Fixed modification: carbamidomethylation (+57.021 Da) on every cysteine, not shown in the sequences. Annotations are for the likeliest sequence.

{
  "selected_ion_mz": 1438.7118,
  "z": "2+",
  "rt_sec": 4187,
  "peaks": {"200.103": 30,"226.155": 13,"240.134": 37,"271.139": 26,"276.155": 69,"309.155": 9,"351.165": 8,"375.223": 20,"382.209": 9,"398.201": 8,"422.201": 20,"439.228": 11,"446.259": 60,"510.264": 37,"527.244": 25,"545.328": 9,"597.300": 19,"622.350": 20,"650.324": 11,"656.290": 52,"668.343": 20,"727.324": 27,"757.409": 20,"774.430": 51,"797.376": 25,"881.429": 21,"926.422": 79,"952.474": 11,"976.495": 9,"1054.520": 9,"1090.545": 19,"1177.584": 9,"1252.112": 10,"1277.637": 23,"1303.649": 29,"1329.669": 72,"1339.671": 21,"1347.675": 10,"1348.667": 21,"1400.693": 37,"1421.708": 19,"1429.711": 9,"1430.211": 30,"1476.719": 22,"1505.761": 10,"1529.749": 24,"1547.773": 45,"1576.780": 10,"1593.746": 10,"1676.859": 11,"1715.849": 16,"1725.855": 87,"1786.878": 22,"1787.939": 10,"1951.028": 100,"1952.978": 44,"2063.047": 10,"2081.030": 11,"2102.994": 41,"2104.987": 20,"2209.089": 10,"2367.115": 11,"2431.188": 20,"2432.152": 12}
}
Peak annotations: 276.155 is y2; 375.223 is y3; 446.259 is y4; 545.328 is y5; 774.430 is y7; 976.495 is y9; 1090.545 is y10; 1329.669 is y13; 1400.693 is y14; 1529.749 is y15; 1725.855 is y17; 1951.028 is y19; 2209.089 is y21; 1303.649 is y26++; 200.103 is b2; 271.139 is b3; 439.228 is b5; 510.264 is b6; 597.300 is b7; 668.343 is b8; 797.376 is b9; 926.422 is b10; 1347.675 is b14; 1476.719 is b15; 1547.773 is b16; 1715.849 is b18; 1786.878 is b19; 2102.994 is b22; 2431.188 is b25; 757.409 is y7-NH3; 2063.047 is y20-NH3; 351.165 is b4-NH3; 422.201 is b5-NH3; 650.324 is b8-H2O; 1429.711 is parent-H2O++; 1430.211 is parent-NH3++; 226.155 is int(PK); 240.134 is int(APA); 398.201 is int(PAASA); 527.244 is int(PAASAE); 622.350 is int(PKPVEA)
Match: AQAPAASAEEPKPVEAPAANSDQTVAVKE
How sure: 99%
Mods: none | Molecular formula: C122H198N34O46 | Calculated monoisotopic mass: 2875.4199 Da | Precursor error: -3.8 ppm | Intensity explained: 76% | Bond coverage: 20 of 28 | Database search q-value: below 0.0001 | Order not shown by the fragments: A1-Q2, P4-A5, P11-K12, P13-V14, P17-A18, S21-D22, Q23-T24, K28-E29

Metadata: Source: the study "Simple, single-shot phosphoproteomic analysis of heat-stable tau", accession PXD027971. Species in the dataset: Macaca mulatta and Rattus norvegicus. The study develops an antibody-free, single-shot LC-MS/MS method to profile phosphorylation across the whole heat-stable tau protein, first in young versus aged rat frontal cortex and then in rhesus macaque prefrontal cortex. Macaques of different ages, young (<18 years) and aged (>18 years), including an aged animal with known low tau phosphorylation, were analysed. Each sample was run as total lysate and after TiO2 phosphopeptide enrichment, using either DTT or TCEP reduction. Heat-stable (boiled, high salt, beta-mercaptoethanol) brain lysate; DTT or TCEP reduction, iodoacetamide alkylation, trypsin digestion, C18 desalting; total or TiO2-enriched phosphopeptides; nanoAcquity C18 140 min gradient, Q Exactive Plus, top-20 DDA HCD. Sample details: material: dorsolateral prefrontal cortex; time: 15.5 years of age; age group: young; extract: heat-stable fraction, total lysate (unenriched). The protease here was trypsin.